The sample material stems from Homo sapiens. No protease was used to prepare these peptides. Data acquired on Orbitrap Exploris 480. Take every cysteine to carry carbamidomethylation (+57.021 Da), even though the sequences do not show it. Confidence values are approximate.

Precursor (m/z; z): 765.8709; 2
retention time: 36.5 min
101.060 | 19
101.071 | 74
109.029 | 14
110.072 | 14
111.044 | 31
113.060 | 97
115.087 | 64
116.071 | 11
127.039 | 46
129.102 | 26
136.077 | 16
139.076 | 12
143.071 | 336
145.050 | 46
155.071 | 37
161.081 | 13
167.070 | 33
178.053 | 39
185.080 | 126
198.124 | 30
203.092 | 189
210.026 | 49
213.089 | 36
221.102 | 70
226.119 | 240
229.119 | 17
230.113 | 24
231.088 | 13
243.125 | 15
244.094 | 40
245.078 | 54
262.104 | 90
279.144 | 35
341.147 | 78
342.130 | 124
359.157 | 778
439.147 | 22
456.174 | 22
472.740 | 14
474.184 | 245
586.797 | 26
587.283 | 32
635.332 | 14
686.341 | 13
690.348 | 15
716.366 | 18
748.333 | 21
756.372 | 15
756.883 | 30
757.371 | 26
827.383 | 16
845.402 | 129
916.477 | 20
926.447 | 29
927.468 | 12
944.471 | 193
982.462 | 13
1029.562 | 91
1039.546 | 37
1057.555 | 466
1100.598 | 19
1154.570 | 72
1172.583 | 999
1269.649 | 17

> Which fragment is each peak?
m/z 262.104: y2
m/z 359.157: y3
m/z 474.184: y4
m/z 686.341: y6
m/z 716.366: b6
m/z 845.402: b7
m/z 944.471: b8
m/z 472.740: b8^2
m/z 1057.555: b9
m/z 1172.583: b10
m/z 586.797: b10^2
m/z 244.094: y2-18
m/z 245.078: y2-17
m/z 341.147: y3-18
m/z 342.130: y3-17
m/z 456.174: y4-18
m/z 1039.546: b9-18
m/z 1154.570: b10-18
m/z 690.348: b12-18^2
m/z 916.477: a8
m/z 1029.562: a9
m/z 198.124: int(PQ-28)
m/z 213.089: int(DP)
m/z 226.119: int(PQ)
m/z 229.119: int(EV)
m/z 101.071: immonium Q

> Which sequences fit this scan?
ESIRETEVIDPQD, 99%

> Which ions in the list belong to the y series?
y2, y3, y4 and y6.